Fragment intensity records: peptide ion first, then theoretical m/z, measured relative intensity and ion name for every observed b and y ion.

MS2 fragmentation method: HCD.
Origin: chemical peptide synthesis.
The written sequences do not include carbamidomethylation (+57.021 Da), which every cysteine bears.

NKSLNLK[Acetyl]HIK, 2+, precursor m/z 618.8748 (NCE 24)
147.113 7 y1
243.145 27 b2
260.197 10 y2
330.177 10 b3
397.256 12 y3
443.261 3 b4
489.280 13 b8^2+
545.822 30 b9^2+
561.853 15 y9^2+
567.361 14 y4
670.388 3 b6
680.445 7 y5
794.488 17 y6
840.494 9 b7
907.572 23 y7
977.553 11 b8
994.604 100 y8
1090.637 7 b9

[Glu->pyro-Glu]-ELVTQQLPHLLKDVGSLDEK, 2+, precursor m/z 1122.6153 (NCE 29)
147.113 5 y1
276.155 32 y2
324.192 15 b3
391.182 22 y3
425.239 26 b4
504.266 9 y4
553.298 29 b5
591.298 12 y5
648.320 34 y6
677.372 2 y12^2+
681.357 57 b6
725.899 29 y13^2+
747.388 36 y7
749.425 4 b13^2+
782.441 10 y14^2+
794.441 30 b7
798.959 3 b14^2+
846.470 8 y15^2+
862.415 25 y8
910.499 8 y16^2+
927.528 1 b17^2+
961.023 23 y17^2+
985.041 37 b18^2+
990.510 22 y9
1010.557 6 y18^2+
1028.552 16 b9
1049.563 14 b19^2+
1103.594 26 y10
1141.636 19 b10
1216.678 14 y11
1254.720 22 b11
1353.737 9 y12
1382.815 9 b12
1450.790 100 y13
1497.842 18 b13
1563.874 12 y14
1596.911 10 b14
1653.932 5 b15
1691.933 4 y15
1740.964 2 b16
1854.048 4 b17
1969.075 8 b18

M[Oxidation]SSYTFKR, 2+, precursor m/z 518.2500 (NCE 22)
175.119 42 y1
235.075 74 b2
303.214 14 y2
322.107 15 b3
401.216 24 y6^2+
444.732 9 y7^2+
450.282 20 y3
551.330 43 y4
586.218 8 b5
714.393 60 y5
733.286 6 b6
801.425 100 y6
861.381 8 b7
888.457 34 y7

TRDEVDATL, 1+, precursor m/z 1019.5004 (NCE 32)
258.156 7 b2
373.183 7 b3
502.226 12 b4
601.294 6 b5
716.321 100 b6
787.358 8 b7
888.406 8 b8

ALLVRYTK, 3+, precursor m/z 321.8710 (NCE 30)
147.113 50 y1
185.128 19 b2
248.160 7 y2
333.700 20 y5^2+
390.242 75 y6^2+
411.224 6 y3
446.784 10 y7^2+
567.325 41 y4
666.393 100 y5
779.477 35 y6

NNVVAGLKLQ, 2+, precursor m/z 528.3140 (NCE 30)
147.076 33 y1
229.093 100 b2
260.160 6 y2
328.162 78 b3
388.255 18 y3
427.230 9 b4
498.267 2 b5
501.340 4 y4
555.289 1 b6
558.361 29 y5
629.398 55 y6
668.373 1 b7
728.466 62 y7
827.535 13 y8
909.552 2 b9